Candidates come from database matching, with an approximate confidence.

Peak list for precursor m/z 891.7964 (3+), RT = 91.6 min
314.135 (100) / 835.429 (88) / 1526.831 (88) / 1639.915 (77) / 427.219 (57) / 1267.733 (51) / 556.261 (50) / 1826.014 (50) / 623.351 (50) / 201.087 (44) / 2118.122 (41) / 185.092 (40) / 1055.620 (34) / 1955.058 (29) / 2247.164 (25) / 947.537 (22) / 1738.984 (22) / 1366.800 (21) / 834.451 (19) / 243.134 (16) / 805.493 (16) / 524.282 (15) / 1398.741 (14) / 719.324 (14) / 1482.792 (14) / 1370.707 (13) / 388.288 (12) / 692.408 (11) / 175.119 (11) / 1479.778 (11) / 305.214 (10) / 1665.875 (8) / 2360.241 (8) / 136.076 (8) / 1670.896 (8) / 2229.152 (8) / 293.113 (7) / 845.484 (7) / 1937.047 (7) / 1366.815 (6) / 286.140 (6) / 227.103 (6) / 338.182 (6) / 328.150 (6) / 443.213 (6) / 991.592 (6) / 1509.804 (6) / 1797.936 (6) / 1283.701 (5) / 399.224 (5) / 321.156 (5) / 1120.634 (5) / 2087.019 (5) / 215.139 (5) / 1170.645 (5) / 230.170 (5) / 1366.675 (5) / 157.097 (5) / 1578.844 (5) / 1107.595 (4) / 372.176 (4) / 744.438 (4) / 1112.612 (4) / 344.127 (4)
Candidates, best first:
- [Acetyl]-AAELEYESVLC[Carbamidomethyl]VK[TMTpro]PDVSVYR (confident, 99%)
Modified residues: acetylation on the N-terminus, carbamidomethylation on C11 and a TMTpro tag on K13; Elemental formula: C113[13C]7H190N26[15N]2O38S; Calculated mass: 2672.3692 Da; Share of listed intensity explained: 81%; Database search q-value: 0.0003; Protein match: Adaptin ear-binding coat-associated protein 1 (Necap1, P69682); Order not fixed by the main ion series: A1-A2, P14-D15, S17-V18
Marked peaks: 175.119: y1 | 338.182: y2 | 524.282: y4 | 623.351: y5 | 835.429: y7 | 1267.733: y8 | 1366.800: y9 | 1526.831: y10 | 1639.915: y11 | 1738.984: y12 | 1826.014: y13 | 1955.058: y14 | 2118.122: y15 | 2247.164: y16 | 2360.241: y17 | 185.092: b2 | 314.135: b3 | 427.219: b4 | 556.261: b5 | 719.324: b6 | 321.156: y2-NH3 | 1509.804: y10-NH3 | 1937.047: y14-H2O | 2229.152: y16-H2O | 157.097: a2 | 286.140: a3 | 399.224: a4 | 201.087: internal AE | 215.139: internal EL-CO | 243.134: internal EL | 293.113: internal EY | 372.176: internal ELE | 443.213: internal AELE | 692.408: internal C[Carbamidomethyl]VK[TMTpro] | 805.493: internal LC[Carbamidomethyl]VK[TMTpro] | 136.076: Imm-Y | 305.214: intact tag
Likely co-fragmented peptide: [TMTpro]-ELSEALPETPMDPITGVGVVASR, charge 3, m/z 891.48; its peaks: 744.438: y8 | 834.451: b5 | 845.484: y9 | 947.537: b6 | 1055.620: y11 | 1170.645: y12 | 1398.741: y14

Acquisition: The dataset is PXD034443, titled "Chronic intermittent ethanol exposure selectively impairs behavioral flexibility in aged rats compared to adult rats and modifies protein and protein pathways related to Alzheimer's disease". The sample was sourced from Rattus norvegicus. Peptides were generated by digestion with trypsin. The instrument in this experiment was Q Exactive HF.